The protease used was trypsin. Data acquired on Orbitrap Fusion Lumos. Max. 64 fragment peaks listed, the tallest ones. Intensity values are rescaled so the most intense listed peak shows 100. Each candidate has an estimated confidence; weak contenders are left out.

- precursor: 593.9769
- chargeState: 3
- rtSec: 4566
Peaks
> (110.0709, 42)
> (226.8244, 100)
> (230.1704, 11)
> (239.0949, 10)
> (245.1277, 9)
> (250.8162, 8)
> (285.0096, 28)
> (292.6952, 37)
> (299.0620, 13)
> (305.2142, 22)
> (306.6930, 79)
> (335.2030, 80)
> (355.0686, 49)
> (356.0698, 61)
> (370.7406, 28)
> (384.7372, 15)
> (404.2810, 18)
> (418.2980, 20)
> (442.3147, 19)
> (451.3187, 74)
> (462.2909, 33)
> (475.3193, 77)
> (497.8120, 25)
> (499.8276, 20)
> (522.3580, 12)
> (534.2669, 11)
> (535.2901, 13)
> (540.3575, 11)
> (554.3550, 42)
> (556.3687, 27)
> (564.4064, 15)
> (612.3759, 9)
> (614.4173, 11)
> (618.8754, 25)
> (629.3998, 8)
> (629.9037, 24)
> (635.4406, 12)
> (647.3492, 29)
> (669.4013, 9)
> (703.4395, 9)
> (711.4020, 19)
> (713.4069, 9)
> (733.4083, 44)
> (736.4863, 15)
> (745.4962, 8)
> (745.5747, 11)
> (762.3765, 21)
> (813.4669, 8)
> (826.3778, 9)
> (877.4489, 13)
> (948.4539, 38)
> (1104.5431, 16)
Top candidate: [TMTpro]-LGHGVWDLM[Oxidation]FER - very strong
Modified residues: a TMTpro tag on the N-terminus and oxidation on M9; Chemical formula: C75[13C]7H123N19[15N]2O21S; Calculated mass: 1778.9099 Da; Backbone bonds with an ion: 7 of 11; Order not shown by the fragments: L8-R12
Labelled peaks:
imm. H	110.0709
cleaved tag	305.2142
b3++	306.6930
b4++	335.2030
b5++	384.7372
b1	418.2980
b2	475.3193
y4-CH4SO	534.2669
b7++	535.2901
b3	612.3759
y5-CH4SO	647.3492
b4	669.4013
y6-CH4SO	762.3765
y6	826.3778
y7-CH4SO	948.4539
y9-CH4SO	1104.5431